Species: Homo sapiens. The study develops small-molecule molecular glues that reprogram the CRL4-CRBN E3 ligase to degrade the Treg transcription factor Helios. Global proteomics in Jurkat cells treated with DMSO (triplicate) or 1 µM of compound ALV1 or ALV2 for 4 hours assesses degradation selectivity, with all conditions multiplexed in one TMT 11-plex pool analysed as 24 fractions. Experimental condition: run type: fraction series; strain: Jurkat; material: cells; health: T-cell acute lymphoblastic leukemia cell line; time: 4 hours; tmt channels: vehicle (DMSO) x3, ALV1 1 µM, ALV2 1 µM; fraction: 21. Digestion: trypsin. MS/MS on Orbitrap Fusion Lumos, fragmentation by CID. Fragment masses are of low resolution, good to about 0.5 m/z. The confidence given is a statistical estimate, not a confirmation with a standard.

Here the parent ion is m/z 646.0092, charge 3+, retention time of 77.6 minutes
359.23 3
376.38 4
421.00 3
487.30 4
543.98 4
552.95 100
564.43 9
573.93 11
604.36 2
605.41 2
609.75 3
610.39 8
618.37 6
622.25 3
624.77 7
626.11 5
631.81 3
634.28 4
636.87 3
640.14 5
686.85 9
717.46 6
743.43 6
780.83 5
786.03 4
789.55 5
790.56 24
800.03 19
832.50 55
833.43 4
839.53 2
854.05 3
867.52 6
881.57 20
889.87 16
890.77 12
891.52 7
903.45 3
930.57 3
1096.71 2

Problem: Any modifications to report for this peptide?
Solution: Yes, this peptide carries a TMT 6/10/11-plex tag on the N-terminus.

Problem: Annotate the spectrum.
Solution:
| m/z | ion |
|---|---|
| 564.43 | y4 |
| 790.56 | y6 +PE |
| 552.95 | y9^2+ +ASR |
| 610.39 | y10^2+ +D |
| 789.55 | y13^2+ +QMV |
| 487.30 | b2 +(+229.16)-EQ |
| 618.37 | b3 +M |
| 717.46 | b4 +V |
| 832.50 | b5 +D |
| 903.45 | b6 +A |
| 573.93 | b8^2+ +SR |
| 686.85 | b10^2+ +PE |
| 743.43 | b11^2+ +L |
| 800.03 | b12^2+ +L |
| 881.57 | b13^2+ +Y |
| 833.43 | b5 13C |

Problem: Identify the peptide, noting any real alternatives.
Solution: {"(+229.16)-EQMVDASRPELLYR": "almost certain"}

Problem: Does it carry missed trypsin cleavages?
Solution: None present.

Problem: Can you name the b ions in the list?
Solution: b2, b3, b4, b5, b6, b8, b10, b11, b12 and b13.